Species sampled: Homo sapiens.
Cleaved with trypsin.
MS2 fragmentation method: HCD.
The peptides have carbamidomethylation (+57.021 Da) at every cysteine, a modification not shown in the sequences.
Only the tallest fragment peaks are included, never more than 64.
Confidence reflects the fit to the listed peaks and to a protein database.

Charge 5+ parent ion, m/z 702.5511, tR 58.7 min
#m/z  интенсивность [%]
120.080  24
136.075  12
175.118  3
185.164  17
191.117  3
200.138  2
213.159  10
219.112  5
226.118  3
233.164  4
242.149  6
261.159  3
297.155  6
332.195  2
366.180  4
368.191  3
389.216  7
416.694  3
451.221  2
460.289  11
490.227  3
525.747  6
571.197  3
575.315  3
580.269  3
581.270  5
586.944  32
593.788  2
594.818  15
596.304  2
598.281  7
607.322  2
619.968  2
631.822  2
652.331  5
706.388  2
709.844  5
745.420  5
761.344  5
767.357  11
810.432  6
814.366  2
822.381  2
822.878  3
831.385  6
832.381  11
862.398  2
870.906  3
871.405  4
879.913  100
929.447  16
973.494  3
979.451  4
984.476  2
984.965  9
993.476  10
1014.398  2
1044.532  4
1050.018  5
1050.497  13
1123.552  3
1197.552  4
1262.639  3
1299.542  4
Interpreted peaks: 120.08 = imm(F); 136.08 = imm(Y); 175.12 = y1; 185.16 = a2; 191.12 = internal-AF-28; 213.16 = b2; 219.11 = internal-AF; 226.12 = internal-PQ; 233.16 = internal-FI-28; 242.15 = internal-IQ; 261.16 = internal-FI; 297.16 = internal-PAQ; 332.20 = internal-AFI; 366.18 = internal-FAF; 368.19 = internal-PAQA; 389.22 = internal-FIQ; 460.29 = y4; 571.20 = internal-PQDDD; 575.32 = y5; 586.94 = y16^3+; 594.82 = y11^2+; 598.28 = internal-PAQATE; 619.97 = y17^3+; 652.33 = y12^2+; 709.84 = y13^2+; 745.42 = y7; 767.36 = y14^2+; 810.43 = b8; 822.38 = y15-18^2+; 822.88 = y15-17^2+; 831.39 = y15^2+; 870.91 = y16-18^2+; 871.41 = y16-17^2+; 879.91 = y16^2+; 929.45 = y17^2+; 973.49 = b9; 984.48 = y18-18^2+; 984.97 = y18-17^2+; 993.48 = y18^2+; 1044.53 = b10; 1050.02 = y19^2+; 1123.55 = y20^2+; 1262.64 = b12
Candidate: VLPAQATEYAFAFIQVPQDDDARTDAVDSVVR as its M+1 isotope
Confidence in the match: good, 90%
Modifications: none | Chemical formula: C155H239N41O52 | Calculated mass: 3506.7318 Da | Bond coverage: 18 of 31 | Species: Homo sapiens | Measured neutral mass: 3507.719 Da (M+1 peak) | Residues the ladder does not order: V1-L2, P3-E8, F11-A12, A22-D25, A26-V27, S29-V31